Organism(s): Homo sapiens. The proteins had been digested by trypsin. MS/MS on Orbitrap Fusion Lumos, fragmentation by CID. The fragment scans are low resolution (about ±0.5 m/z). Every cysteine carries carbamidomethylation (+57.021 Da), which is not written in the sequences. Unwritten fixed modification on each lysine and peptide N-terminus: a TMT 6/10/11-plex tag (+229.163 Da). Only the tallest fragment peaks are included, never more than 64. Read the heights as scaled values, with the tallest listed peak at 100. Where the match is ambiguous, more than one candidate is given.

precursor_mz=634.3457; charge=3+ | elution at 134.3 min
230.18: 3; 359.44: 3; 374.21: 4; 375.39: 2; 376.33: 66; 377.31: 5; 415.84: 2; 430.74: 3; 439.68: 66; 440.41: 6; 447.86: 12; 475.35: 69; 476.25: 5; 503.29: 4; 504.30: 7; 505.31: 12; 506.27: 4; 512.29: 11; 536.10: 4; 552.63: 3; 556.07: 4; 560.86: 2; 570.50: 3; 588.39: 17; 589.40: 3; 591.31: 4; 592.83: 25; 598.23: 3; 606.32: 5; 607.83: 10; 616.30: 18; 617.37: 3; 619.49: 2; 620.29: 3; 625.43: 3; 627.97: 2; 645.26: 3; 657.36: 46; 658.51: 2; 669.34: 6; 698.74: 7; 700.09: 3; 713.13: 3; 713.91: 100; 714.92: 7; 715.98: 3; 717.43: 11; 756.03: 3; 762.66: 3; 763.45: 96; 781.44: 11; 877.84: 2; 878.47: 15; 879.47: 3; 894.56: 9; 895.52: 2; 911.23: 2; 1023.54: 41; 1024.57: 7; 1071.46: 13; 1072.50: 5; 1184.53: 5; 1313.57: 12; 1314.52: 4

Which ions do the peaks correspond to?
376.33 -> y1, 505.31 -> y2, 374.21 -> y4++, 878.47 -> y5, 439.68 -> y5++, 504.30 -> y6++, 560.86 -> y7++, 781.44 -> b4, 894.56 -> b5, 447.86 -> b5++, 1023.54 -> b6, 512.29 -> b6++, 616.30 -> a3, 763.45 -> b10++ or b4-H2O, 377.31 -> y1 M+1, 506.27 -> y2 M+1, 879.47 -> y5 M+1, 895.52 -> b5 M+1, 1024.57 -> b6 M+1

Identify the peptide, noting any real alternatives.
EREHLEMELEK (high)

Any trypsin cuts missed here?
1, after R2.

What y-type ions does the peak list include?
y1, y2, y4, y5, y6 and y7.

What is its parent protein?
Kinectin (KTN1, Q86UP2), residues 1205 to 1215.